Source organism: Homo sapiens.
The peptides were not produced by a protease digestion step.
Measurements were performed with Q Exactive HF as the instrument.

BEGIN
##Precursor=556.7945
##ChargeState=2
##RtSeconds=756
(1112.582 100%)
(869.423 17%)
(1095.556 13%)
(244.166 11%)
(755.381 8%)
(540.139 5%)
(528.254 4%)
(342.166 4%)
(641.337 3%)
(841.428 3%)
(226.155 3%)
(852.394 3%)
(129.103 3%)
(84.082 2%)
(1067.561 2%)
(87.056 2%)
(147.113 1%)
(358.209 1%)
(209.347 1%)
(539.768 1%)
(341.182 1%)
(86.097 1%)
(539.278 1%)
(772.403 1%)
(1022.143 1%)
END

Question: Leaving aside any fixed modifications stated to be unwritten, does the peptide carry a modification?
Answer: No, none.

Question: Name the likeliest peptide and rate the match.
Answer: RQNEINNPK
ID confidence: 0.99

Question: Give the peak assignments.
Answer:
immonium K-NH3 84.082
immonium L/I 86.097
immonium N 87.056
y1-H2O 129.103
y1 147.113
y2-H2O 226.155
y2 244.166
y3-NH3 341.182
y3 358.209
b4 528.254
b5 641.337
b6 755.381
a7 841.428
b7-NH3 852.394
b7 869.423
prec 1112.582